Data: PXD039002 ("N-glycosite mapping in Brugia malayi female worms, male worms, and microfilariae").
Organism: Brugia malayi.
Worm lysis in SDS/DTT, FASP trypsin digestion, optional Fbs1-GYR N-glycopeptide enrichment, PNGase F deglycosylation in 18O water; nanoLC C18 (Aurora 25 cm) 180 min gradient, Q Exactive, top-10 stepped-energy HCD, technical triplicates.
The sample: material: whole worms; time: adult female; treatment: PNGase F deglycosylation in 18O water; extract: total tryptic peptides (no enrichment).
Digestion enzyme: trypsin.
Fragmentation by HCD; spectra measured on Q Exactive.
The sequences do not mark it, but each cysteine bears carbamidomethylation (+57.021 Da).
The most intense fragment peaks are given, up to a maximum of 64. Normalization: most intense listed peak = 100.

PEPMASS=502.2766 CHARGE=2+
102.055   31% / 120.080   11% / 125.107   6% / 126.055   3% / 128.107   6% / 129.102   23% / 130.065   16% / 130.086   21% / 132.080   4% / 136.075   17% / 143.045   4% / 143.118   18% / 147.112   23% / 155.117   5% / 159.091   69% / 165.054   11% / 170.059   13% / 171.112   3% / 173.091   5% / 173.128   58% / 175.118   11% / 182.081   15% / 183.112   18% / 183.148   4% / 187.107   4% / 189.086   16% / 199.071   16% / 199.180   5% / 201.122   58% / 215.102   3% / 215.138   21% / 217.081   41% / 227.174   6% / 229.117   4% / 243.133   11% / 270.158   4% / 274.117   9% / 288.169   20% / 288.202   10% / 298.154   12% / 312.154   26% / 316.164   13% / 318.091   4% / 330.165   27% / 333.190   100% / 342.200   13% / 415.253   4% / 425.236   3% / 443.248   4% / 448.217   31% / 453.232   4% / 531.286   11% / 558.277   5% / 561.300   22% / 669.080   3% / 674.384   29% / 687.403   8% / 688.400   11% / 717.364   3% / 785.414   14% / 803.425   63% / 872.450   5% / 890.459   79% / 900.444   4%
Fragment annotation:
* 102.055 = imm. E
* 129.102 = y1-H2O
* 130.086 = y1-NH3
* 147.112 = y1
* 159.091 = imm. W
* 173.128 = a2
* 183.112 = b2-H2O
* 189.086 = internal SE-CO
* 199.071 = internal SE-H2O
* 199.180 = internal LI-CO
* 201.122 = b2
* 215.138 = internal EL-CO
* 217.081 = internal SE
* 227.174 = internal LI
* 229.117 = internal ID
* 243.133 = internal EL
* 312.154 = b3-H2O
* 316.164 = y2-NH3
* 330.165 = b3
* 333.190 = y2
* 342.200 = internal LID
* 415.253 = a4
* 425.236 = b4-H2O
* 443.248 = b4
* 448.217 = y3
* 561.300 = y4
* 674.384 = y5
* 785.414 = y6-H2O
* 803.425 = y6
* 872.450 = y7-H2O
* 890.459 = y7
Peptide: LSELIDWK
Estimated confidence: 50%
Other contenders: LSELLDWK [50%]
I/L variants: identical fragment masses.